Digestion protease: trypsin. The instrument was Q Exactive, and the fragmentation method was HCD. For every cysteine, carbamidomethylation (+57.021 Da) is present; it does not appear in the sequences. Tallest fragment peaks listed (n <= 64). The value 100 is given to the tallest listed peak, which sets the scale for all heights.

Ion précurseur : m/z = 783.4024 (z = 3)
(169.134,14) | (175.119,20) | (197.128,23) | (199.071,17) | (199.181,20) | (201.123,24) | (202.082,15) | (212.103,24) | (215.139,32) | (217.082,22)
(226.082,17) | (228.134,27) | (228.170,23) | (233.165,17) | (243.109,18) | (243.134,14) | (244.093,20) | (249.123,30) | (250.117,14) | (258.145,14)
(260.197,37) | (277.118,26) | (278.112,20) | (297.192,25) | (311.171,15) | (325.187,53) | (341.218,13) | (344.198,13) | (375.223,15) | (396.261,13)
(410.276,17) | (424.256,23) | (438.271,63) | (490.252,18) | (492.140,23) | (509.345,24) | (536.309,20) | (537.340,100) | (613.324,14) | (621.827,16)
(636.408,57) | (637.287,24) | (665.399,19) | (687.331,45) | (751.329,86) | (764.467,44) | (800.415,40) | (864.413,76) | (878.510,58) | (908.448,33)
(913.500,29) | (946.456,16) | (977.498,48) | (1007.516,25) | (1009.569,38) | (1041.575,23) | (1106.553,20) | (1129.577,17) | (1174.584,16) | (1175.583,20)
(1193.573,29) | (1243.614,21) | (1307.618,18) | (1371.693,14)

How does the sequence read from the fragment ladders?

The precursor at m/z 783.4024 with charge 3+ has a neutral mass of 2347.185 Da.

y ions in order from the C-terminus, measured from water plus a proton (19.018):
y2 260.197: +241.179 = a mass that would fit K + L/I
y3 375.223: +115.026 = D
y4 490.252: +115.029 = D
y5 637.287: +147.035 = M(+15.99)
y6 751.329: +114.042 = N
y7 864.413: +113.084 = L/I
y8 977.498: +113.085 = L/I
y10 1193.573: +216.075 = a mass that would fit D + T, or E + S
y11 1307.618: +114.045 = N
What remains between the final y ion and the whole peptide (MH+)? 1040.57 = a gap that this step does not resolve

b ions read from the N-terminal end; the starting point is a proton (1.007):
b2 197.128: +196.121 = a mass that would fit P + V
b ion 311.171: +114.043 = maybe N, or G + G
b ion 424.256: +113.085 = L/I
b ion 537.340: +113.084 = L/I
b ion 636.408: +99.068 = V
b ion 764.467: +128.059 = Q
b ion 878.510: +114.043 = N
b ion 1041.575: +163.065 = Y
b ion 1371.693: +330.118 = a gap that this step does not resolve

Partial sequence: {196.121}{114.043}LLVQNYN{216.075}LLNM(ox)DD{241.179}. Any L could be I.

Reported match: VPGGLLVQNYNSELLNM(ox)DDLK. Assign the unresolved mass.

VP accounts for the 196.121 gap (calc. 196.121).
GG accounts for the 114.043 gap (calc. 114.043).
SE accounts for the 216.075 gap (calc. 216.075).
LK accounts for the 241.179 gap (calc. 241.179).
Calculated mass 2347.173 Da; observed 2347.185 Da.

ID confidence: 98%
Fragment annotation: 169.134 a2, 197.128 b2, 199.071 internal-SE-H2O, 202.082 internal-NS, 212.103 internal-PGG, 215.139 internal-EL-CO, 217.082 internal-SE, 228.134 internal-VQ, 243.109 internal-QN, 243.134 internal-EL, 250.117 internal-NY-CO, 260.197 y2, 278.112 internal-NY, 311.171 b4, 325.187 internal-PGGL, 341.218 internal-LVQ, 375.223 y3, 396.261 a5, 424.256 b5, 438.271 internal-PGGLL, 490.252 y4, 492.140 internal-NM(ox)DD, 509.345 a6, 537.340 b6, 636.408 b7, 637.287 y5, 687.331 y6-CH4SO, 751.329 y6, 764.467 b8, 800.415 y7-CH4SO, 864.413 y7, 878.510 b9, 913.500 y8-CH4SO, 977.498 y8, 1041.575 b10, 1129.577 y10-CH4SO, 1193.573 y10, 1243.614 y11-CH4SO, 1307.618 y11, 1371.693 b13